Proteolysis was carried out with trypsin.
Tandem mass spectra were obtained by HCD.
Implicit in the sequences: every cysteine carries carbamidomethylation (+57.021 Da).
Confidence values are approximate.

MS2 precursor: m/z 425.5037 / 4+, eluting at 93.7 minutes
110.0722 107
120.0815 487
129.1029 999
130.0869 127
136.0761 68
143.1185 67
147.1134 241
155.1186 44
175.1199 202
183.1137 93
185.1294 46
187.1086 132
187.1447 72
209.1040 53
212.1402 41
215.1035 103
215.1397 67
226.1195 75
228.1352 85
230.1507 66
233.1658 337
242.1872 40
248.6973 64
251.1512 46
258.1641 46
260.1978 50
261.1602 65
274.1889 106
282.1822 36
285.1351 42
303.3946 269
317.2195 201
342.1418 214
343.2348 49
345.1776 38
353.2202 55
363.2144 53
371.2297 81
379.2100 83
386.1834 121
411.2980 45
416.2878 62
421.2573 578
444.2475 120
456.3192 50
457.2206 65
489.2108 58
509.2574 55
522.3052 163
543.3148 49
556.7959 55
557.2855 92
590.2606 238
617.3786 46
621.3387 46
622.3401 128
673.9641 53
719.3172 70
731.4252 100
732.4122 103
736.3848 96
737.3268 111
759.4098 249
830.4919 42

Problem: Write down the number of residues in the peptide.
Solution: Its length is 15 residues.

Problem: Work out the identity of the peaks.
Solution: 147.1134 (y1), 260.1978 (y2), 317.2195 (y3), 416.2878 (y4), 759.4098 (y7), 622.3401 (y11²⁺), 242.1872 (b2), 343.2348 (b3), 456.3192 (b4), 129.1029 (y1-H2O), 130.0869 (y1-NH3), 556.7959 (y10-H2O²⁺), 557.2855 (y10-NH3²⁺)

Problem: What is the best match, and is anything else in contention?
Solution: IKTLLQDKPDMVGLK
Reliability: almost certain

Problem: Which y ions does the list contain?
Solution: y1, y2, y3, y4, y7 and y11.

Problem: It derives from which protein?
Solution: Iron-sulfur cluster assembly 1 homolog, mitochondrial (MagR, Q8T3X9), residues 36 to 50.

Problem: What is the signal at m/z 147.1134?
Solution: m/z 147.1134 is labelled y1, which refers to the last residue (K), charge 1+.

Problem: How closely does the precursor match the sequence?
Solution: theoretical_mz=425.5010; error=+6.3 ppm.